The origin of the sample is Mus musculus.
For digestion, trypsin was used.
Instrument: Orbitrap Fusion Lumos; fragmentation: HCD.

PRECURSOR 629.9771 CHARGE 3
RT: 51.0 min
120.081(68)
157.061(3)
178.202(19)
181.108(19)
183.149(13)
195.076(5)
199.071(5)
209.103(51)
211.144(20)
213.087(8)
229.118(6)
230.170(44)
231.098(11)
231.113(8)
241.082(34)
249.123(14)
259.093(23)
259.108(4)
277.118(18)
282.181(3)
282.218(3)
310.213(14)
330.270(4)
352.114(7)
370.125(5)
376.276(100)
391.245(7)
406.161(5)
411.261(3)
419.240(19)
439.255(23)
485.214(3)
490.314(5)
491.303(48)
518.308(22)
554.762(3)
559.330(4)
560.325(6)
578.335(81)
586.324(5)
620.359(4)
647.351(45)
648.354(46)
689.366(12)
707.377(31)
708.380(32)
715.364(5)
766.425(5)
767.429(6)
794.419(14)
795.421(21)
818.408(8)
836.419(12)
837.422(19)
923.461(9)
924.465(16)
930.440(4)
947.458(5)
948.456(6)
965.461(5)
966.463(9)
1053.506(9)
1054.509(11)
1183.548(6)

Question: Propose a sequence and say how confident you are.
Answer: HAPLVEFEEEESDK(tmt) (prob. 0.99)

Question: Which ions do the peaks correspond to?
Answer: immonium F 120.081; a2 181.108; internal PL-28 183.149; b2 209.103; internal PL 211.144; internal VE 229.118; tag ion 230.170; internal EE-28 231.098; internal EE-18 241.082; internal EF-28 249.123; internal EE 259.093; internal EF-18 259.108; internal EF 277.118; internal APL 282.181; internal PLV 310.213; y1 376.276; a4 391.245; internal EFE 406.161; b4 419.240; internal PLVE 439.255; a5 490.314; y2 491.303; b5 518.308; y3-18 560.325; y3 578.335; internal PLVEF 586.324; b6 647.351; y4-18 689.366; y4 707.377; internal PLVEFE 715.364; a7 766.425; b7 794.419; y5-18 818.408; y5 836.419; b8 923.461; y6-18 947.458; y6-18 iso1 948.456; y6 965.461

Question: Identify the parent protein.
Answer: Methylcrotonoyl-CoA carboxylase subunit alpha, mitochondrial (Mccc1, Q99MR8), residues 704 to 717.

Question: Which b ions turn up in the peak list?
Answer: b2, b4, b5, b6, b7 and b8.

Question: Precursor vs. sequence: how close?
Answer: Against the calculated m/z of 629.9773, the error is -0.3 ppm.

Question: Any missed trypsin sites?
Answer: The peptide contains none.